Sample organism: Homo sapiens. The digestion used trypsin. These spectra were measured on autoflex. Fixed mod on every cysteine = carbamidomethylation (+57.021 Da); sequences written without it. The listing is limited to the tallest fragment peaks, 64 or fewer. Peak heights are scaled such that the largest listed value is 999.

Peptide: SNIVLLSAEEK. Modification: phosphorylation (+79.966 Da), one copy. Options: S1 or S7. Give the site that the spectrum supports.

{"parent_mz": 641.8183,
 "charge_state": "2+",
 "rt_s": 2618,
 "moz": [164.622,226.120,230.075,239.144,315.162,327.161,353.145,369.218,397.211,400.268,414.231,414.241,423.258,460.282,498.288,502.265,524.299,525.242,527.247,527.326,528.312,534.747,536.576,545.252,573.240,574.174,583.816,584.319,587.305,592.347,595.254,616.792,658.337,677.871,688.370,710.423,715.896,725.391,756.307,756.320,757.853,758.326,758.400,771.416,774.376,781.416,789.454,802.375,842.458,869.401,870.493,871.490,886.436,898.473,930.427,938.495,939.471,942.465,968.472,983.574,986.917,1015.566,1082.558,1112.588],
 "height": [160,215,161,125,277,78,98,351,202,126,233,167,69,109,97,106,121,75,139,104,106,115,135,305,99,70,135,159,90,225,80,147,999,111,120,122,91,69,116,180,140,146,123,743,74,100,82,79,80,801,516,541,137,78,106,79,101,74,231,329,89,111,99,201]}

Site assignment: S7 (SNIVLLS(+79.97)AEEK). Localization to S7 is in line with b3 at 315.162, b4 at 414.231 and y7 at 869.401; localization to S1 is not.

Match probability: 0.99
Peak labels:
- b3, 315.16
- b4-17, 397.21
- b4, 414.23
- b5, 527.33
- y5-98, 545.25
- y6-98, 658.34
- y6, 756.32
- y7-98, 771.42
- y7, 869.40
- y8-98, 870.49
- y8-98 isotope, 871.49
- y8, 968.47
- y9-98, 983.57